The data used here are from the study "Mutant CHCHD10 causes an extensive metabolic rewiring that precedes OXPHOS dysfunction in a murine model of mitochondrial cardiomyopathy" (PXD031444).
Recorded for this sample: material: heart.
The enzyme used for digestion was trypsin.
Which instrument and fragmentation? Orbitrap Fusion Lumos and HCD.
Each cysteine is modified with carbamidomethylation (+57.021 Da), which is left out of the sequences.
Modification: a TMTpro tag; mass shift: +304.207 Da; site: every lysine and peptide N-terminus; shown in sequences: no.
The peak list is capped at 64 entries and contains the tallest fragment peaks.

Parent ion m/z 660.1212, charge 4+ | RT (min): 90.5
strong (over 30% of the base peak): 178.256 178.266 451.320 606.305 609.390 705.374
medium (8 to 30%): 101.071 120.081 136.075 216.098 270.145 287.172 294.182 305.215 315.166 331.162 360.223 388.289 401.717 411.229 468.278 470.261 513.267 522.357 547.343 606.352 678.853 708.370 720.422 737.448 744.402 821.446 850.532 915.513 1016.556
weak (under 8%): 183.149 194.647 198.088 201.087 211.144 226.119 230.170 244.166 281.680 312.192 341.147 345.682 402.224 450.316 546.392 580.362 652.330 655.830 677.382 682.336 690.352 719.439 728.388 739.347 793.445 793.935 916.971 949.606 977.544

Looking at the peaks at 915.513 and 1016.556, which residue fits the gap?
For a gap of 101.043, the match is threonine (T), with residue mass 101.048.

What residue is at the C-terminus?
K, that is, lysine.

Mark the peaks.
y1 +K 451.320, y2 +A 522.357, y3 +S 609.390, y4 +Q 737.448, y5 +L 850.532, y6 +V 949.606, b3 +GED 606.305, b4 +V 705.374, b6 +PL 915.513, b7 +T 1016.556, y4-H2O 719.439, y4-NH3 720.422, y4-H2O++ 360.223, a4 677.382, int(PL-CO) 183.149, int(SQ-H2O) 198.088, int(PL) 211.144, int(SQ) 216.098, int(PLT-H2O) 294.182, int(PLT) 312.192, int(VSQ) 315.166, Q immonium 101.071, cleaved tag 305.215

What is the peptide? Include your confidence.
GEDVPLTEQTVSQVLQSAK
Match confidence: 99%

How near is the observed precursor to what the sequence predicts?
The theoretical m/z is 660.1202, which gives an error of +1.5 ppm.

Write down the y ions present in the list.
y1, y2, y3, y4, y5 and y6.

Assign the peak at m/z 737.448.
At m/z 737.448 the ion is y4, which denotes the last 4 residues (QSAK), charge 1+.